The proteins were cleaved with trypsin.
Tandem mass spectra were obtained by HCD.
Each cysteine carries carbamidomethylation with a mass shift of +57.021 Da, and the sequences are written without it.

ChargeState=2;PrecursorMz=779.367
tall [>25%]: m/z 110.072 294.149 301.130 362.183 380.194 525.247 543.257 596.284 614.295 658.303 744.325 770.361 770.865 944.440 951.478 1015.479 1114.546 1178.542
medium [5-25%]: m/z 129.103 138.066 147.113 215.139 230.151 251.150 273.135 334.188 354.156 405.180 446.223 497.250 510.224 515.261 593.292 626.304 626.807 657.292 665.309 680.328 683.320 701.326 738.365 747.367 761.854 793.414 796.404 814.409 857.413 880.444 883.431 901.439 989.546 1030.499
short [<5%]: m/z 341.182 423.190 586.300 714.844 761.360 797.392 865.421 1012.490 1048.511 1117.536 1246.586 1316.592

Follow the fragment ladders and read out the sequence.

Precursor: m/z 779.367; charge: 2+; neutral mass: 1556.719 Da.

y series read C-terminus first; origin at water plus a proton (19.018):
y1 147.113: +128.095 = K
y2 294.149: +147.036 = M(+15.99)
y3 423.190: +129.041 = E
y4 510.224: +87.034 = S
y5 657.292: +147.068 = F
y6 744.325: +87.033 = S
y7 857.413: +113.088 = L/I
y8 944.440: +87.027 = S
y9 1015.479: +71.039 = A
y10 1178.542: +163.063 = Y
Mass difference, last y ion to MH+: 379.18 = a gap of unknown composition

b ladder, read from the N-terminal end, beginning with a proton (1.007):
b? 380.194: +379.187 = a gap of unknown composition
b? 543.257: +163.063 = Y
b? 614.295: +71.038 = A
b? 701.326: +87.031 = S
b? 814.409: +113.083 = L/I
b? 901.439: +87.030 = S
b? 1048.511: +147.072 = F

Result: [379.187]YASLSFSEM(+15.99)K, incomplete where a mass is shown. Each L may be isoleucine.

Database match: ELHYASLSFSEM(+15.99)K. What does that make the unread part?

Gap 379.187 -> ELH (379.186)
Total: 1556.718 Da calculated, 1556.719 Da from the precursor.

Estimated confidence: 0.99
Fragment ions:
  380.194 b3
  1015.479 y9
  362.183 b3-H2O
  1178.542 y10
  770.865 precursor-H2O++ 13C
  944.440 y8
  770.361 precursor-H2O++
  110.072 immonium H
  951.478 y9-CH4SO
  543.257 b4
  614.295 b5
  294.149 y2
  744.325 y6
  1114.546 y10-CH4SO
  525.247 b4-H2O
  658.303 y11++
  596.284 b5-H2O
  301.130 int(HY)
  510.224 y4
  880.444 y8-CH4SO
  747.367 precursor-CH4SO++
  857.413 y7
  796.404 b7-H2O
  657.292 y5
  680.328 y6-CH4SO
  515.261 a4
  273.135 int(HY-CO)
  129.103 y1-H2O
  230.151 y2-CH4SO
  814.409 b7
  683.320 b6-H2O
  701.326 b6
  1030.499 b9-H2O
  147.113 y1
  883.431 b8-H2O
  446.223 y4-CH4SO
  405.180 y3-H2O
  215.139 a2
  793.414 y7-CH4SO
  901.439 b8
  626.304 y11-CH4SO++
  251.150 int(LH)
  593.292 y5-CH4SO
  1246.586 b11-H2O
  423.190 y3
  586.300 a5
  714.844 y12++
  1048.511 b9
  1117.536 b10-H2O